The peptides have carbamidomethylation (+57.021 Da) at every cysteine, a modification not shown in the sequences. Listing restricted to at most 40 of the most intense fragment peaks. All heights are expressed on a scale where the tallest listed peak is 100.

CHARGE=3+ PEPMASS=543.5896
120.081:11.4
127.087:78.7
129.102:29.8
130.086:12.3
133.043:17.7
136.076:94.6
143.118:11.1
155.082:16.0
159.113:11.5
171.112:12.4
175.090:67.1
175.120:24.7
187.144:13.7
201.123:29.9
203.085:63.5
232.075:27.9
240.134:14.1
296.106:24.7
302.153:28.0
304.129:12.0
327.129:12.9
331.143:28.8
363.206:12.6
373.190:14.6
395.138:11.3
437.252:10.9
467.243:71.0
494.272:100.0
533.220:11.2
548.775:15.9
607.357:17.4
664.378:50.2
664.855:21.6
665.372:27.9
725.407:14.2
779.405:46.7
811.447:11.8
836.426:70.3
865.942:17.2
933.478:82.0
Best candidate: AMVACYPGN(deam)GLGYVR, 99%
Modifications: deamidation on N9
Theoretical neutral mass: 1627.7487 Da
Explained intensity: 79%
Backbone bonds with an ion: 12 of 14
From protein: Prolyl hydroxylase EGLN2 (EGLN2, Q96KS0)
Peak annotations: 175.120 y1 | 437.252 y3 | 494.272 y4 | 607.357 y5 | 664.378 y6 | 779.405 y7 | 836.426 y8 | 933.478 y9 | 467.243 y9(2+) | 548.775 y10(2+) | 203.085 b2 | 302.153 b3 | 373.190 b4 | 533.220 b5 | 175.090 a2 | 127.087 int PG-28 | 143.118 int VA-28 | 155.082 int PG | 171.112 int VA | 232.075 int AC | 327.129 int PGN(deam)G | 331.143 int VAC | 395.138 int ACY | 133.043 C(cam) immonium | 136.076 Y immonium

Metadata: Organism(s): Homo sapiens. Conditions of this sample: strain: HEK293T; medium: DMEM with 10% fetal calf serum and 2 mM glutamine; method: Q Exactive, HCD, label-free. Protein cleavage by trypsin. The technique used to fragment the peptides was HCD.